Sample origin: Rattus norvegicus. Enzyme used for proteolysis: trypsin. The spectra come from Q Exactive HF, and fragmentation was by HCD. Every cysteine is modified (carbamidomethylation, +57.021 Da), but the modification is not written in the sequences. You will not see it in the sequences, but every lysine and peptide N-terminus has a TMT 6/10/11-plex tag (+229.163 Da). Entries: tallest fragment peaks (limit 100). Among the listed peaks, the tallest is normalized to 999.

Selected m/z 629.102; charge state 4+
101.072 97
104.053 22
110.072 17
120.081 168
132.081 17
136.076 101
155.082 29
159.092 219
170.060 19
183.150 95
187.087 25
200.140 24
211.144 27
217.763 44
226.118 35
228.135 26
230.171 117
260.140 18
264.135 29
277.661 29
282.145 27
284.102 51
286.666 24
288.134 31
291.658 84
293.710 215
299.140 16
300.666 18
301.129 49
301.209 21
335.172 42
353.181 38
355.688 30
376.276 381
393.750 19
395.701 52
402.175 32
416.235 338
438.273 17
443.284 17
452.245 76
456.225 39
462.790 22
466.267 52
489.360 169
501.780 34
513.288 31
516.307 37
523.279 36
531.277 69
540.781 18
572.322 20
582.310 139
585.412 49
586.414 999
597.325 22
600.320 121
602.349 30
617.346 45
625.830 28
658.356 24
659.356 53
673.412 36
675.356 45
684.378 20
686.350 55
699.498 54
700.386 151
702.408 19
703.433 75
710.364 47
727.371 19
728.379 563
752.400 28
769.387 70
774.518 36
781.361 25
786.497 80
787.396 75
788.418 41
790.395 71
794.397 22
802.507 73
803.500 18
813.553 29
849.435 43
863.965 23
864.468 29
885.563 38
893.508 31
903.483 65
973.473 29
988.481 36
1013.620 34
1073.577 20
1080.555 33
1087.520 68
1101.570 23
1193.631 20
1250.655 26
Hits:
#1 ADPSQPPSALGYTWNIPIK (0.99)
Bonds covered: 12 of 18 | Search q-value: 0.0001 | Organism: Rattus norvegicus | Measured neutral mass: 2512.379 Da | Order not shown by the fragments: P6-A9, Y12-N15
Ion assignments: 101.072 [immonium Q] | 136.076 [immonium Y] | 159.092 [immonium W] | 183.150 [internal-IP-CO] | 200.140 [internal-NI-CO] | 211.144 [internal-IP] | 226.118 [internal-QP] | 228.135 [internal-NI] | 230.171 [whole tag] | 260.140 [internal-TW-CO] | 264.135 [internal-PPS-H2O] | 282.145 [internal-PPS] | 288.134 [internal-TW] | 293.710 [y3^2] | 301.129 [internal-WN] | 301.209 [b1] | 353.181 [internal-PPSA] | 376.276 [y1] | 402.175 [internal-TWN] | 416.235 [b2] | 438.273 [internal-NIPI] | 466.267 [internal-PPSAL] | 489.360 [y2] | 513.288 [b3] | 572.322 [a4] | 582.310 [b4-H2O] | 586.414 [y3] | 600.320 [b4] | 699.498 [y4] | 700.386 [a5] | 710.364 [b5-H2O] | 728.379 [b5] | 893.508 [y14^2] | 1080.555 [b9] | 1193.631 [b10] | 1250.655 [b11]